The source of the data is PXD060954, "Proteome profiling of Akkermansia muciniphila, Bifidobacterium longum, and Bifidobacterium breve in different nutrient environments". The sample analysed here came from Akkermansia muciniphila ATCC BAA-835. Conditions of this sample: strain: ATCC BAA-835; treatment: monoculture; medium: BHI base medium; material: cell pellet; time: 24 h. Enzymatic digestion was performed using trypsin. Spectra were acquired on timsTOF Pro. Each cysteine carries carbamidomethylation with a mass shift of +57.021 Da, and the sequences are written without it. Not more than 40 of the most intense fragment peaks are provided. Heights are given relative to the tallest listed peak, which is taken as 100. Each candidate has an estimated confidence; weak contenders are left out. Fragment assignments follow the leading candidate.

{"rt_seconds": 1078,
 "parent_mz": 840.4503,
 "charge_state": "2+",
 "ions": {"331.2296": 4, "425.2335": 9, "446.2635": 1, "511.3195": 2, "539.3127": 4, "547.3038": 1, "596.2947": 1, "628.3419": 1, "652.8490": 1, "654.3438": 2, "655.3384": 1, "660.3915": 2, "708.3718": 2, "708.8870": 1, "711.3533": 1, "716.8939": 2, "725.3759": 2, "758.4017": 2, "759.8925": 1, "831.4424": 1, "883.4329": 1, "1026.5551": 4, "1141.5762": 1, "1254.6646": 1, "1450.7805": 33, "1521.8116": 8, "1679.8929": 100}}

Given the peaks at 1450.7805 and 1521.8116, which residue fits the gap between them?
Spacing 71.0311 -> alanine (A), residue mass 71.0371.

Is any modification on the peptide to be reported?
No, none.

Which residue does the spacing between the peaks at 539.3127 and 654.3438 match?
The gap comes to 115.0311. The residue that fits is aspartate (D), residue mass 115.0269.

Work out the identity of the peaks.
y3 +ALK: 331.23
y4 +D: 446.26
y5 +T: 547.30
y6 +L: 660.39
y10: 1026.56
y11 +D: 1141.58
y12 +L: 1254.66
y14 +PV: 1450.78
y15 +A: 1521.81
b6: 539.31
b7 +D: 654.34
b8 +A: 725.38
b10 +GT: 883.43
y14-H2O 2+: 716.89
b16-H2O 2+: 758.40
a6: 511.32
p-H2O 2+: 831.44
p: 1679.89
int PVLD: 425.23

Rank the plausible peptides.
TGAPVLDAGTHLTDALK
Est. probability: 99%